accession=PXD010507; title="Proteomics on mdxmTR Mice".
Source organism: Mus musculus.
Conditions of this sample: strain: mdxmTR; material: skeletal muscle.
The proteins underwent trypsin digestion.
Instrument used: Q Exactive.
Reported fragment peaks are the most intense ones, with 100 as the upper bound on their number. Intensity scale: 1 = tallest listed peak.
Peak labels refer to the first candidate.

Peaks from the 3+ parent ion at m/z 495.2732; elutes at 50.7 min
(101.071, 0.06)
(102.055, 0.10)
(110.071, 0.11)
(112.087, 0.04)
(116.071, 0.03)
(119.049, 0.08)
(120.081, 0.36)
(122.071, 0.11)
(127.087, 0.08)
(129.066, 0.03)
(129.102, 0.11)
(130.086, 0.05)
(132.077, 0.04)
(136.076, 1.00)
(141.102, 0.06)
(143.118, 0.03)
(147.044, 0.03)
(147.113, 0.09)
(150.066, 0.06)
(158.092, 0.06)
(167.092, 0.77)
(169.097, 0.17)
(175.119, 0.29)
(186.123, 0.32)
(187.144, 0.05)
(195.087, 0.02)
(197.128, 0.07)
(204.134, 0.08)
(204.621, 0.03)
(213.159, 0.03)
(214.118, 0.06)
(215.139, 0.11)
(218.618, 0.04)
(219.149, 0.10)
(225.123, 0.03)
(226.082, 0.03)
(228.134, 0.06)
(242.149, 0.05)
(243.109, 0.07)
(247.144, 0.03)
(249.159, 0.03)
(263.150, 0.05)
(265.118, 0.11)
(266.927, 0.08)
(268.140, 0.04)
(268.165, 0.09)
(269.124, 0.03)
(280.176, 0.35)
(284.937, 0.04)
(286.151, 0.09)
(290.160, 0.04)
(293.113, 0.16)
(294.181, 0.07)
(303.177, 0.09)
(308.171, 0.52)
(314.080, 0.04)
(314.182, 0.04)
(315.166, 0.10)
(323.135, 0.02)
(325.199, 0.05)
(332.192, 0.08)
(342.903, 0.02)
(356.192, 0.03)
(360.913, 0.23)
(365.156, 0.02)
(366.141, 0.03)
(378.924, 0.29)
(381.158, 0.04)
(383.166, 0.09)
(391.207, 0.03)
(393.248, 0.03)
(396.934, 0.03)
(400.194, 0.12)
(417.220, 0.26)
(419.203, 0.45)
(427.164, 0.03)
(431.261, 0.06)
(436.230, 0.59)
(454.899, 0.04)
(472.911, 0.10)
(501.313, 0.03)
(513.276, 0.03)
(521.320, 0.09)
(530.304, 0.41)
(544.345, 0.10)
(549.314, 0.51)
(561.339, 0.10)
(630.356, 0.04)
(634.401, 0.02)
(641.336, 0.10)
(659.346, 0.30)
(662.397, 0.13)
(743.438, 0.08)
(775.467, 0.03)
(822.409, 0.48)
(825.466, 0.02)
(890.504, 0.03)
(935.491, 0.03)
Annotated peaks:
mz,ion
101.07,Imm-Q
102.06,Imm-E
110.07,Imm-H
112.09,Imm-R-NH3
136.08,Imm-Y
158.09,y1-NH3
167.09,a1
175.12,y1
195.09,b1
218.62,b3^2
228.13,internal IN
242.15,internal LQ
243.11,internal NQ
265.12,internal YE-CO
280.18,a2
286.15,y2-NH3
290.16,b2-H2O
293.11,internal YE
303.18,y2
308.17,b2
356.19,internal INQ
400.19,y3-NH3
417.22,y3
419.20,b3-NH3
436.23,b3
513.28,y4-NH3
521.32,a4
530.30,y4
549.31,b4
634.40,a5
641.34,y5-H2O
659.35,y5
662.40,b5
822.41,y6
825.47,b6
935.49,y7
Peptide: [Carbamidomethyl]-HLQIIYEINQR
ID confidence: 75%
Alternative assignments: H[Carbamidomethyl]LQIIYEINQR, 10%
Neutral mass: 1482.798 Da